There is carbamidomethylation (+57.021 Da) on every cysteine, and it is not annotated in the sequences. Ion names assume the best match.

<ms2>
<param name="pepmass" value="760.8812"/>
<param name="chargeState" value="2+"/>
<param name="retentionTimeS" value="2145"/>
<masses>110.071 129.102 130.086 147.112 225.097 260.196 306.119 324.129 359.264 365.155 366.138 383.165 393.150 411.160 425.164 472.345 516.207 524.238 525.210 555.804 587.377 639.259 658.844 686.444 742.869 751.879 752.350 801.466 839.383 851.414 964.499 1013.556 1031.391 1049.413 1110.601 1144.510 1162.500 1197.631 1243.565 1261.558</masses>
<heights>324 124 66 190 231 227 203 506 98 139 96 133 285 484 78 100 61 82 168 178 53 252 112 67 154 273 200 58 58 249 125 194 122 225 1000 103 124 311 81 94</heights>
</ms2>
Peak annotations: 110.071: imm H; 129.102: y1-H2O; 130.086: y1-NH3; 147.112: y1; 225.097: internal HS; 260.196: y2; 306.119: b3-H2O; 324.129: b3; 359.264: y3; 383.165: a4; 393.150: b4-H2O; 411.160: b4; 425.164: internal PPDD; 472.345: y4; 516.207: b10-H2O(2+); 525.210: b10(2+); 555.804: y10(2+); 587.377: y5; 639.259: internal PPDDVD; 658.844: y12-H2O(2+); 686.444: y6; 751.879: precursor-H2O(2+); 801.466: y7; 1013.556: y9; 1049.413: b10; 1110.601: y10; 1162.500: b11; 1197.631: y11; 1243.565: b12-H2O; 1261.558: b12
What it could be:
- EGHSPPDDVDIVIK [secure, 99%]
Chemical formula: C66H105N17O24 | Precursor mass error: -2.6 ppm | Bonds covered: 10 of 13

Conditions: Sample details: run type: standard. Precursors were fragmented using HCD. These are synthetic peptides, not a digest.